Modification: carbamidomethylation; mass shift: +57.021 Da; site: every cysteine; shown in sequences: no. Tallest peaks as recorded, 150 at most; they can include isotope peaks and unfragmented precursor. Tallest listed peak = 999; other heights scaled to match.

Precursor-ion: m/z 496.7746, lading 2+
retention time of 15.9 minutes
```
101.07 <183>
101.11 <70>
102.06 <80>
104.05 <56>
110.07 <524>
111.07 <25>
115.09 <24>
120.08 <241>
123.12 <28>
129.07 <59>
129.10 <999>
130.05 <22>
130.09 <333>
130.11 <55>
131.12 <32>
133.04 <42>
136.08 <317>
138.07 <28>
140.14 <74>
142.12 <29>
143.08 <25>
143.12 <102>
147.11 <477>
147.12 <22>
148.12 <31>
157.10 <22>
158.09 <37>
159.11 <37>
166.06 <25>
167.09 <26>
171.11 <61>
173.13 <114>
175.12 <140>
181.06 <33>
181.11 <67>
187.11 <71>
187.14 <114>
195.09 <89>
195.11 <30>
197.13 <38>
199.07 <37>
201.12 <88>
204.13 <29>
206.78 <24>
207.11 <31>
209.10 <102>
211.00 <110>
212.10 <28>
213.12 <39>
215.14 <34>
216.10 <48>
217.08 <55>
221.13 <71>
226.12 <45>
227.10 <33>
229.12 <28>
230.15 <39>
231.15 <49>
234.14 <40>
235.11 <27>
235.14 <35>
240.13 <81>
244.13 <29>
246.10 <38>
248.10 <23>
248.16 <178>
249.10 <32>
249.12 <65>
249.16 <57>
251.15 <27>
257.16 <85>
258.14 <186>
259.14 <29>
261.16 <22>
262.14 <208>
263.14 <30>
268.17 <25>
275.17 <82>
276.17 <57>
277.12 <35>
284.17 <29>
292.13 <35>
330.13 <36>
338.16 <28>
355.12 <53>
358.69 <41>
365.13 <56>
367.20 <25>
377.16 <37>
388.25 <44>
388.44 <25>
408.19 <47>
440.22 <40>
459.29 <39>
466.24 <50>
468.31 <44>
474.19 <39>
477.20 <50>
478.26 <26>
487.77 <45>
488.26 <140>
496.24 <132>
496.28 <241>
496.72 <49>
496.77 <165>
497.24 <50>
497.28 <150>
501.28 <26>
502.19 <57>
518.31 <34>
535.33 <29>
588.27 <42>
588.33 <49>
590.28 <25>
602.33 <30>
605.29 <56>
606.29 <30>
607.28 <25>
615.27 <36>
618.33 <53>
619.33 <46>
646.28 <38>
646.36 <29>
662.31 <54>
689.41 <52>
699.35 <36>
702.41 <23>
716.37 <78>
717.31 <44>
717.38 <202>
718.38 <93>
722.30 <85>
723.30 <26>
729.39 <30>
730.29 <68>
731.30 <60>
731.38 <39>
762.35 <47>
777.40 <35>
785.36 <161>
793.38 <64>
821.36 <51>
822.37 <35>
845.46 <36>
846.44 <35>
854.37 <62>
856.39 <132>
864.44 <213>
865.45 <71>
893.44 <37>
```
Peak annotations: 147.11 (y(1)), 275.17 (y(2)), 388.25 (y(3)), 459.29 (y(4)), 230.15 (y(4)(2+)), 588.33 (y(5)), 717.38 (y(6)), 864.44 (y(7)), 276.17 (b(2)), 605.29 (b(5)), 846.44 (b(7)), 129.10 (y(1)-H2O), 130.09 (y(1)-NH3), 257.16 (y(2)-H2O), 258.14 (y(2)-NH3), 699.35 (y(6)-H2O), 259.14 (b(2)-NH3), 588.27 (b(5)-NH3), 101.11 (a(1)), 487.77 (precursor-H2O(2+)), 488.26 (precursor-NH3(2+)), 496.77 (precursor(2+)), 330.13 (internal EEA), 477.20 (internal FEEA), 101.07 (Imm-Q), 102.06 (Imm-E), 120.08 (Imm-F), 130.11 (y(1)-H2O isotope), 148.12 (y(1) isotope), 497.28 (precursor(2+) isotope), 718.38 (y(6) isotope), 865.45 (y(7) isotope)
Possible sequences:
* KFEEALQK (prob. 99%)
PTMs: none
Elemental formula: C45H73N11O14
Theoretical neutral mass: 991.5338 Da
Mass error: +0.8 ppm
Intensity explained: 39%
Backbone bonds with an ion: 7 of 7
Residues the ladder does not order: none

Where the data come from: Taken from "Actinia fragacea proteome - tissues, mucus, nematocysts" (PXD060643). Taxon: Actinia fragacea. Digest: trypsin. For these measurements the instrument was Q Exactive HF.